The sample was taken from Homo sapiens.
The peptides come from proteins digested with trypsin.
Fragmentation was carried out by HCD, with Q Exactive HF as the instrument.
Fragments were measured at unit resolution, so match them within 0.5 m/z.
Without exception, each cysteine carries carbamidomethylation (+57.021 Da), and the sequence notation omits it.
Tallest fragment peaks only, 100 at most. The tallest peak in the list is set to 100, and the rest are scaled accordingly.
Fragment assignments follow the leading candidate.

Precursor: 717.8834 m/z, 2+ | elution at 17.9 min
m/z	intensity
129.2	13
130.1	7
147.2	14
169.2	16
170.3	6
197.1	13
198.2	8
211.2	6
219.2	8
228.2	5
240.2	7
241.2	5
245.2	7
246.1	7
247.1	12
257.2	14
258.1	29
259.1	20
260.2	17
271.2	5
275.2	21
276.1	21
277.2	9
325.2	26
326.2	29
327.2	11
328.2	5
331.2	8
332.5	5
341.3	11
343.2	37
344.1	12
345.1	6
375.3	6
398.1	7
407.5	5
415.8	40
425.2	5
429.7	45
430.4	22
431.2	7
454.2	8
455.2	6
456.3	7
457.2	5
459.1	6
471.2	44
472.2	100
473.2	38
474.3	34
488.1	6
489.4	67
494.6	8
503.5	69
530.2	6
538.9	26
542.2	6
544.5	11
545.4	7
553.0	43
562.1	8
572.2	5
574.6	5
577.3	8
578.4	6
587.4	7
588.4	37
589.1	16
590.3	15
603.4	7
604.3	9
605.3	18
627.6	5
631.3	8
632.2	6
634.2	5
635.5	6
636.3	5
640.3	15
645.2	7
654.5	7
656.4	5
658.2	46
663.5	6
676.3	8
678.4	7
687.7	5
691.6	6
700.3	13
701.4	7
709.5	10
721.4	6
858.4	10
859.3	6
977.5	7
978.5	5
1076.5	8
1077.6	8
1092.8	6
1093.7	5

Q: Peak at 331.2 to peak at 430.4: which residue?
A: The two peaks differ by 99.2; this matches valine (V), residue mass 99.1.

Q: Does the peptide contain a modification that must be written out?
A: Negative.

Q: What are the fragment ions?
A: 147.2 (y1 +K), 331.2 (y3 +AL), 430.4 (y4 +V), 1092.8 (y10), 604.3 (y11++ +D), 228.2 (b2 +AR), 343.2 (b3 +D), 721.4 (b7), 503.5 (b9++ +HF), 553.0 (b10++ +V), 588.4 (b11++ +A), 129.2 (y1-H2O), 211.2 (b2-NH3), 325.2 (b3-H2O), 326.2 (b3-NH3), 429.7 (y8++ or b8++), 577.3 (b5 or y5), 858.4 (b8 or y8), 431.2 (y4 M+1), 1093.7 (y10 M+1)

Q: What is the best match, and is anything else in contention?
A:
#1 ARDPHSGHFVALK, near certain, 99%

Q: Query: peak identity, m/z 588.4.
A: The annotation at m/z 588.4 is b11++, which stands for the first 11 residues (ARDPHSGHFVA), charge 2+.